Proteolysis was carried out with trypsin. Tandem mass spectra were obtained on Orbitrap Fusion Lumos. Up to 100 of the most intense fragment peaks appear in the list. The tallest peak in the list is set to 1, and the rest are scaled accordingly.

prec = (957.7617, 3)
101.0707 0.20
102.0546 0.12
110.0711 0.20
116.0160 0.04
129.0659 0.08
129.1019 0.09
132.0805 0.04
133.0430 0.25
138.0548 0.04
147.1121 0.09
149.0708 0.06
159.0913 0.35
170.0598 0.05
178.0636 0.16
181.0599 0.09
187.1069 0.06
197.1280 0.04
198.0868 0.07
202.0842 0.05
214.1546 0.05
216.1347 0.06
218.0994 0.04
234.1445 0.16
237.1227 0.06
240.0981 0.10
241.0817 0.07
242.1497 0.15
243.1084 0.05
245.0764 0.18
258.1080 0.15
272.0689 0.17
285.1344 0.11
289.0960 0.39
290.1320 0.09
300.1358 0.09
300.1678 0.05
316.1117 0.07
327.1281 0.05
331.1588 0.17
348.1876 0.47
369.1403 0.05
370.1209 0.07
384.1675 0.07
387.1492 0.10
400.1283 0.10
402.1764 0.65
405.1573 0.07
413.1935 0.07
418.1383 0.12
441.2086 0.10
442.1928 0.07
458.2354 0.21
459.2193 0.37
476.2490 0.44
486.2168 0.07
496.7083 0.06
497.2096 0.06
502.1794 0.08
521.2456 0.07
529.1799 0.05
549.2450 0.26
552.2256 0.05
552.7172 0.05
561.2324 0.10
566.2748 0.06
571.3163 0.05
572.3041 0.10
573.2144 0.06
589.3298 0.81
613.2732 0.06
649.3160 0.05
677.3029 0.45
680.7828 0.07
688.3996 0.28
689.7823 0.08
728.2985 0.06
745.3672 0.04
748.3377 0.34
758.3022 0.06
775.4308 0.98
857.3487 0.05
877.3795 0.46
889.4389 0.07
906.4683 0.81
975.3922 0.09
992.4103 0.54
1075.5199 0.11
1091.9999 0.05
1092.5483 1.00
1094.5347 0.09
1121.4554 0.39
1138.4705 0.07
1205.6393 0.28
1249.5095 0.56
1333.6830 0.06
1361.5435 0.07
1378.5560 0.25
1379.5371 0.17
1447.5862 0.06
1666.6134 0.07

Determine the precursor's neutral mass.
2870.263 Da, where the mass equals 3 times (m/z − 1.00728).

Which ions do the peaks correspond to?
147.1121  y1 +K
234.1445  y2 +S
348.1876  y3 +N
476.2490  y4 +Q
589.3298  y5 +L
688.3996  y6 +V
775.4308  y7 +S
906.4683  y8 +M
1092.5483  y9 +W
1205.6393  y10 +I
1333.6830  y11 +Q
402.1764  b3 +TYH
549.2450  b4 +F
677.3029  b5 +Q
748.3377  b6 +A
877.3795  b7 +E
992.4103  b8 +D
496.7083  b8++
1121.4554  b9 +E
561.2324  b9++
1249.5095  b10 +Q
1378.5560  b11 +E
689.7823  b11++
129.1019  y1-H2O
216.1347  y2-H2O
331.1588  y3-NH3
458.2354  y4-H2O
459.2193  y4-NH3
571.3163  y5-H2O
572.3041  y5-NH3
889.4389  y8-NH3
1075.5199  y9-NH3
384.1675  b3-H2O
975.3922  b8-NH3
552.2256  b9-H2O++
552.7172  b9-NH3++
1361.5435  b11-NH3
680.7828  b11-H2O++
237.1227  a2
187.1069  internal SV
214.1546  internal QI-CO
240.0981  internal EQ-H2O
242.1497  internal QI
243.1084  internal QN
245.0764  internal ED
258.1080  internal EQ
285.1344  internal HF
289.0960  internal C(+57.02)Q
300.1678  internal IW
316.1117  internal AED
369.1403  internal EQE-H2O
387.1492  internal EQE
400.1283  internal QEC(+57.02)-H2O
405.1573  internal WMS
413.1935  internal HFQ
418.1383  internal QEC(+57.02)
502.1794  internal EDEQ
101.0707  imm. Q
102.0546  imm. E
110.0711  imm. H
133.0430  imm. C(cam)
159.0913  imm. W
497.2096  b8++ isotope

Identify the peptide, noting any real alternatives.
TYHFQAEDEQEC(+57.02)QIWMSVLQNSK - firm, 99%

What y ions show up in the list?
y1, y2, y3, y4, y5, y6, y7, y8, y9, y10 and y11.

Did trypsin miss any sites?
Zero missed sites.